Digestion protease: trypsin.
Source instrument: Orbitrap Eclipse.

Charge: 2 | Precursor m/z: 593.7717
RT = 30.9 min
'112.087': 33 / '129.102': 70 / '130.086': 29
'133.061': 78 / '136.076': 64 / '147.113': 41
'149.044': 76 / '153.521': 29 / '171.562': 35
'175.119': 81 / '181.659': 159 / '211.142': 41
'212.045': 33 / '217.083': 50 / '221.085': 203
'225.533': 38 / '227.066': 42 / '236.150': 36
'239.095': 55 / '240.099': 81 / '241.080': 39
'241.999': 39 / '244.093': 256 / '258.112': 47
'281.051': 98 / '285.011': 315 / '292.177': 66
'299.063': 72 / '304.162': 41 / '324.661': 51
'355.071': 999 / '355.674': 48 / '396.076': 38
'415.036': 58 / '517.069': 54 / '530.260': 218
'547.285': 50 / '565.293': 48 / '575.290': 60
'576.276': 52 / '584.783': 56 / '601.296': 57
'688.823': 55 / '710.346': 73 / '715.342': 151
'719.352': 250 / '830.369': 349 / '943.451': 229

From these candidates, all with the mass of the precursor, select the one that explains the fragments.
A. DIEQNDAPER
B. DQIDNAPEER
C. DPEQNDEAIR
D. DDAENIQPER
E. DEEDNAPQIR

Option B. Matching the b and y ions to the spectrum gives 2 for A, 8 for B, 1 for C, 2 for D and 1 for E.

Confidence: almost certain, 99%
Labelled peaks: [(175.119, "y1"), (304.162, "y2"), (530.260, "y4"), (601.296, "y5"), (715.342, "y6"), (830.369, "y7"), (943.451, "y8"), (244.093, "b2"), (227.066, "b2-NH3"), (112.087, "R-NH3 immonium")]